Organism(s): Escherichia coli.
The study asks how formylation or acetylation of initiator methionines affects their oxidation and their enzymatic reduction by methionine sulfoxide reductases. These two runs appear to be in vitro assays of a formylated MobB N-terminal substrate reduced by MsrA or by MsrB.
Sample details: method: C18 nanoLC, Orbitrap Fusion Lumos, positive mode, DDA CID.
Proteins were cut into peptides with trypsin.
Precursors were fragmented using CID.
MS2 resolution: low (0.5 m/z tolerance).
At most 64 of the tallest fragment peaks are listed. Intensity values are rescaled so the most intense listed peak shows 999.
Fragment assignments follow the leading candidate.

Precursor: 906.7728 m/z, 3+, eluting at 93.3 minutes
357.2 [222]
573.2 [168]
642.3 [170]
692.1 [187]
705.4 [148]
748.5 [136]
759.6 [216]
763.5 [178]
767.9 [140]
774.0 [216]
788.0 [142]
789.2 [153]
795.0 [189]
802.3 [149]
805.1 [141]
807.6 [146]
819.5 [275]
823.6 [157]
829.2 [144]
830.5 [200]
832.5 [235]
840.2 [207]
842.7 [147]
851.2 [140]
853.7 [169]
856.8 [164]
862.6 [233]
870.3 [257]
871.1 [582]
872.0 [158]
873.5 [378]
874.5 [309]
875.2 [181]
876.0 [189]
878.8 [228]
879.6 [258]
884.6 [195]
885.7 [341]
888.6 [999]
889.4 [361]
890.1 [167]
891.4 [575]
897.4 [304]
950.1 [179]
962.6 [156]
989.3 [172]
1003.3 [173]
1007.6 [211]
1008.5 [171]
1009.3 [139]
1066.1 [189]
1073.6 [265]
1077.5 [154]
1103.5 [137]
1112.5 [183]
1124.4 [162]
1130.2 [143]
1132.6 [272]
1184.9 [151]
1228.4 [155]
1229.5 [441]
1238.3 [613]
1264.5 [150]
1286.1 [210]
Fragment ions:
  357.2 y3+
  573.2 y5+
  1124.4 y9+
  878.8 y15++
  1007.6 y18++
  705.4 b7+
  891.4 b9+
  962.6 b10+
  1132.6 b12+
  862.6 b17++
  1073.6 b20++
  1238.3 b23++
  873.5 b9-H2O+
Shortlist:
- SALQYAASVAGLM[Oxidation]ITTEC[Carbamidomethyl]M[Dioxidation]VTDLPK (about even)
Neutral mass: 2717.297 Da